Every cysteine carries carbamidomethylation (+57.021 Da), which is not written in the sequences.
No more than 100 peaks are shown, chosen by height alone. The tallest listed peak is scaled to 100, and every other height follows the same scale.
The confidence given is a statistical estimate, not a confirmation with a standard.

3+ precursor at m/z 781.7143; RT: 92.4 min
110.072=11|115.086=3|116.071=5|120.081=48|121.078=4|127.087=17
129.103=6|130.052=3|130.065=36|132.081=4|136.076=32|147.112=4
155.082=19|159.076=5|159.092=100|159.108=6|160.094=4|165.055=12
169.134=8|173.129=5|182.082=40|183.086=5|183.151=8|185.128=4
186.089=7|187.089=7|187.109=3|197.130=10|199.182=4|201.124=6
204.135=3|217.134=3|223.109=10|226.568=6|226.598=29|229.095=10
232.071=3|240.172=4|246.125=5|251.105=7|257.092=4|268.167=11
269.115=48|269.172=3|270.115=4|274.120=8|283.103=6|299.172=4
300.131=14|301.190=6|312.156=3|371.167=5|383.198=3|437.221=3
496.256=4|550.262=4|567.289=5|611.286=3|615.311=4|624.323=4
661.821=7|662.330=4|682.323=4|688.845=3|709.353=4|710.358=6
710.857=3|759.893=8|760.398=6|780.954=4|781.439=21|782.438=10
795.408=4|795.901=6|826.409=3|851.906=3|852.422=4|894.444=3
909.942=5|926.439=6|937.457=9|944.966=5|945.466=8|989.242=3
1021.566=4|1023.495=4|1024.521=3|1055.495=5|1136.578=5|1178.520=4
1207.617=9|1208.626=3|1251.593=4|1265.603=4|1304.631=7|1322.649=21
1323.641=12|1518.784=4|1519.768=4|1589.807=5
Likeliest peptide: GPIENLFDHLADPVANNAWSY (0.99)
Modifications: none | Formula: C107H151N27O33 | Error: +10.4 ppm | Share of listed intensity explained: 63% | Observed mass: 2342.121 Da | Residues the ladder does not order: G1-P2, E4-H9, N17-A18
Assignments: immonium H = 110.072 | immonium F = 120.081 | a2 = 127.087 | immonium Y = 136.076 | b2 = 155.082 | immonium W = 159.092 | immonium W iso1 = 160.094 | int(PV-CO) = 169.134 | y1 = 182.082 | y1 iso1 = 183.086 | int(LA) = 185.128 | int(AN) = 186.089 | int(PV) = 197.130 | int(NN) = 229.095 | a3 = 240.172 | int(WS-CO) = 246.125 | y2-H2O = 251.105 | b3 = 268.167 | y2 = 269.115 | b3 iso1 = 269.172 | y2 iso1 = 270.115 | int(WS) = 274.120 | int(ANN) = 300.131 | int(DPV) = 312.156 | int(ANNA) = 371.167 | int(PVANN) = 496.256 | int(PVANNA) = 567.289 | b12 2+ = 661.821 | b13 2+ = 710.358 | b13 2+ iso1 = 710.857 | b14 2+ = 759.893 | b14 2+ iso1 = 760.398 | b15 2+ = 795.408 | b16 2+ = 852.422 | b18 2+ = 944.966 | b18 2+ iso1 = 945.466 | b9 = 1023.495 | b10 = 1136.578 | b11 = 1207.617 | b11 iso1 = 1208.626 | b12-H2O = 1304.631 | b12 = 1322.649 | b12 iso1 = 1323.641 | b14 = 1518.784 | b15 = 1589.807

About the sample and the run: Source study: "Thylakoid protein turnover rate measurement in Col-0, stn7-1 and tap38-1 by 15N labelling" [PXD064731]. The sample originates from Arabidopsis thaliana. Sample details: strain: Col-0; genotype: wild type; treatment: 15N metabolic labelling. Digest: trypsin. These are HCD spectra acquired on Orbitrap Exploris 240.